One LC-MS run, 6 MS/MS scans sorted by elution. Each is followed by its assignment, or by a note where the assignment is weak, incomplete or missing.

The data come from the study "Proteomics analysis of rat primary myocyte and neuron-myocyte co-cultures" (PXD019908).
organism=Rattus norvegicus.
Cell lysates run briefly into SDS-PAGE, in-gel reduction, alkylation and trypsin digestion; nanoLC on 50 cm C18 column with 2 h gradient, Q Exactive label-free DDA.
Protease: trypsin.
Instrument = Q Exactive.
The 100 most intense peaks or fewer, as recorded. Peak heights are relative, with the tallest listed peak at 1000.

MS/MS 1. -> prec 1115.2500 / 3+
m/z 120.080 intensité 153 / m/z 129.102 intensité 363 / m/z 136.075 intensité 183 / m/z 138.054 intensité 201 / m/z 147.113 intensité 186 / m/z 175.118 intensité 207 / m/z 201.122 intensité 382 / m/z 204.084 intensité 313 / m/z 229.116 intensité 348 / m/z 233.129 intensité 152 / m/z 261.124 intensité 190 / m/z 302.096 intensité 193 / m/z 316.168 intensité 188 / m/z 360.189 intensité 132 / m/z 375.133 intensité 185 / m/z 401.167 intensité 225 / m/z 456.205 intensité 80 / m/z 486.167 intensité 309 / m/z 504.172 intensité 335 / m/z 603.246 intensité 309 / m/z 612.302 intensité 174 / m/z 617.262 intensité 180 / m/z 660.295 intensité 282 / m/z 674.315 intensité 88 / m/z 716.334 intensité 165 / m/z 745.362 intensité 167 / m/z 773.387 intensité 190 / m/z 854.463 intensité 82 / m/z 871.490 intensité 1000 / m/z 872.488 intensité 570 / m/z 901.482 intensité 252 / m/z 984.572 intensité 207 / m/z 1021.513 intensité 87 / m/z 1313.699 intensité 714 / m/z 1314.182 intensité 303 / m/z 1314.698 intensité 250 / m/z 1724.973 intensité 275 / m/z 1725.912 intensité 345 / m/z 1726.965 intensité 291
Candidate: no peptide assigned

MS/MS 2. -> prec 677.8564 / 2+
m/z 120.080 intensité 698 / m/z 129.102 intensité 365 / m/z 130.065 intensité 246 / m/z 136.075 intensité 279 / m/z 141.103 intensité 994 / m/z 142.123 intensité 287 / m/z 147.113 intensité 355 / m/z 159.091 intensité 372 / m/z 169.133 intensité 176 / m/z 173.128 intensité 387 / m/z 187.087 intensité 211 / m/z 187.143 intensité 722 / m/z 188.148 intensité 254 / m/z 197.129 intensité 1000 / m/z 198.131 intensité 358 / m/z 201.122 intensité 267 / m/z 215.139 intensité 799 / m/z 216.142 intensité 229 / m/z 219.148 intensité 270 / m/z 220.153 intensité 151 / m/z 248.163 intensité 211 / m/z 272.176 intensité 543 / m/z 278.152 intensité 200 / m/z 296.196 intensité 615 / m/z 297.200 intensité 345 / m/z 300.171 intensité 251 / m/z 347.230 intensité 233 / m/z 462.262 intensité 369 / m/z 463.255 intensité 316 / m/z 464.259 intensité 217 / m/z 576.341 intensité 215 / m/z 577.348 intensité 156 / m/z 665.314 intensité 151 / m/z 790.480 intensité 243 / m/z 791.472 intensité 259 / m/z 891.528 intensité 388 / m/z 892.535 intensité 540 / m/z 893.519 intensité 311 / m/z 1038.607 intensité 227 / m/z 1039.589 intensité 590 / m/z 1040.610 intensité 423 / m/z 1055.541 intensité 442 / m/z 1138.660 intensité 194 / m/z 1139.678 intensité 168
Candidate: none found

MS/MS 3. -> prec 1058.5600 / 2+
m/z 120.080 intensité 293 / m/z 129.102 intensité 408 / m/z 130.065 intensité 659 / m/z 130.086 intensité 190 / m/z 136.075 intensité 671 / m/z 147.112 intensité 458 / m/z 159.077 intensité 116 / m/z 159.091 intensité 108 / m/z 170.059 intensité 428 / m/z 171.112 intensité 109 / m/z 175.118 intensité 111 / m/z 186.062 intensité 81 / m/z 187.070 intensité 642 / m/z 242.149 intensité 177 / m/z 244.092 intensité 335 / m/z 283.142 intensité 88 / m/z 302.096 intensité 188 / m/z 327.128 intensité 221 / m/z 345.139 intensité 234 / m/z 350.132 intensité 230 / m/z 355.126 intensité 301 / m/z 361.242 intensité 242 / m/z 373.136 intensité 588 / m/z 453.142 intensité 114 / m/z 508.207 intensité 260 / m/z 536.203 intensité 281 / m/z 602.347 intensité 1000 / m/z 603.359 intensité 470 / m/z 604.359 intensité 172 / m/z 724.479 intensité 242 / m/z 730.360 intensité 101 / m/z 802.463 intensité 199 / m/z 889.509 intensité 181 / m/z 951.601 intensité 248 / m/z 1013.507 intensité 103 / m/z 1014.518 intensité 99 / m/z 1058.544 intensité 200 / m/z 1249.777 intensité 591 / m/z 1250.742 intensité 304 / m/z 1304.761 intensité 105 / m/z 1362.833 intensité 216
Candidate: unidentified

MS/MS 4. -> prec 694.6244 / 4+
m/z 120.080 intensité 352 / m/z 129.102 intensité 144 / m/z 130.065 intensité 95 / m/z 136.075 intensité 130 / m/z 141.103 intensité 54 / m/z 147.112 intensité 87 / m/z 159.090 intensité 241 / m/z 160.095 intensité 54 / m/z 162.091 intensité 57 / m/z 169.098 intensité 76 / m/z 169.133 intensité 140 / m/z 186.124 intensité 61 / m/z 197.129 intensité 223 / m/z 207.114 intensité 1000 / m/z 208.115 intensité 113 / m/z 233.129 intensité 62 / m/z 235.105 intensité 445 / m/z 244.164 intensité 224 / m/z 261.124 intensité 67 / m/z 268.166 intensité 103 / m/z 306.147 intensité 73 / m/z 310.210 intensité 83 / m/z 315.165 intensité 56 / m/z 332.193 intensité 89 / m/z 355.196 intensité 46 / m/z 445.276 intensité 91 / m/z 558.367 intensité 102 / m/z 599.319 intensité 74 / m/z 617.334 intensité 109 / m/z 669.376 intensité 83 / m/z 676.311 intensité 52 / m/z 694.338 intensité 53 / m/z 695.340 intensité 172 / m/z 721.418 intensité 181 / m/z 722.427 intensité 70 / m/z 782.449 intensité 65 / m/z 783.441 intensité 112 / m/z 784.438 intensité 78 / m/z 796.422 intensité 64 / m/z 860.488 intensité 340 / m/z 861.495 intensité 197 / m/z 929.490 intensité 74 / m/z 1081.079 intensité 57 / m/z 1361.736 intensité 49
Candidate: SFAPVLPHLAEEVFQHIPYVKEPK
Estimated probability: 0.90
Ions assigned:
y1	147.112
y2	244.164
y7	860.488
y18++	1081.079
b2	235.105
b3	306.147
y1-H2O	129.102
y3-H2O	355.196
a2	207.114
internal-AP-CO	141.103
internal-AP	169.098
internal-PV-CO	169.133
internal-PV	197.129
internal-PY-CO	233.129
internal-PY	261.124
internal-APV	268.166
internal-PVL	310.210
imm(F)	120.080
imm(Y)	136.075
a2 M+1	208.115
y7 M+1	861.495

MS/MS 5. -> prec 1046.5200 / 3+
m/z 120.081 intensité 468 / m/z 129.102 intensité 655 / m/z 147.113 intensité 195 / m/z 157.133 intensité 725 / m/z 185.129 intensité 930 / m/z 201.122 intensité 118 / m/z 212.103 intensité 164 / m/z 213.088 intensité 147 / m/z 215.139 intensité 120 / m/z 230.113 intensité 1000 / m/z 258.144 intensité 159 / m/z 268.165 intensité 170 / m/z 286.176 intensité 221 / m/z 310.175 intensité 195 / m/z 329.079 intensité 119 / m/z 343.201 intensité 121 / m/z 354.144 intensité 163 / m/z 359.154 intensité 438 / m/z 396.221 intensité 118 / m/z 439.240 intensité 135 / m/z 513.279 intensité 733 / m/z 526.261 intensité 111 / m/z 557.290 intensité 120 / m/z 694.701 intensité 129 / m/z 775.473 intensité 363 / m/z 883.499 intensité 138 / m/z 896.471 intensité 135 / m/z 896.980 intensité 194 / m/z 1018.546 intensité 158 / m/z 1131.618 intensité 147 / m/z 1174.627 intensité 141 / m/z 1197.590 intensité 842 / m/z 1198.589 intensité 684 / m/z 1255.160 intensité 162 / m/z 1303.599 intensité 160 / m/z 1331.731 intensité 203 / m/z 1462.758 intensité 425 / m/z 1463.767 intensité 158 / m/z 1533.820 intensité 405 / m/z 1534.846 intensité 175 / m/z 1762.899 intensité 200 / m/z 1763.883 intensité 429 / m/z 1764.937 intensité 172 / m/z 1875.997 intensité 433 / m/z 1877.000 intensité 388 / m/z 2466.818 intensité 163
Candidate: no confident match

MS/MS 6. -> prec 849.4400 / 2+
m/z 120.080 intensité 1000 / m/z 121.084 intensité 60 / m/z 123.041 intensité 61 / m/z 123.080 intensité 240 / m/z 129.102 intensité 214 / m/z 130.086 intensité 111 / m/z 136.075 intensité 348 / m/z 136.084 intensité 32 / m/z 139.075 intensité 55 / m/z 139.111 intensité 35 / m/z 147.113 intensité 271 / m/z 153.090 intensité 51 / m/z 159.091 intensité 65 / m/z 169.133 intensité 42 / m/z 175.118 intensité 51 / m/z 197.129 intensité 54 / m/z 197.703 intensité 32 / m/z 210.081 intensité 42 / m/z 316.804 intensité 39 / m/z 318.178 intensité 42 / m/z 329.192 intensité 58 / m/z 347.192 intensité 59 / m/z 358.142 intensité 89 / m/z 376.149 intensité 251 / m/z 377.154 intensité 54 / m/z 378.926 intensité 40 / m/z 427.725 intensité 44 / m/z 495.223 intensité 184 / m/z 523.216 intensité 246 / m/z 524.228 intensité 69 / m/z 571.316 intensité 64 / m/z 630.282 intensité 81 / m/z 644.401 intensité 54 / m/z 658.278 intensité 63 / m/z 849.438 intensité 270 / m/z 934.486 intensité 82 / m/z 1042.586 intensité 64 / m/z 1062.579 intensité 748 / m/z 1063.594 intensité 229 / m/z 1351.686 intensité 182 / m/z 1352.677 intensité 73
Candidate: not identified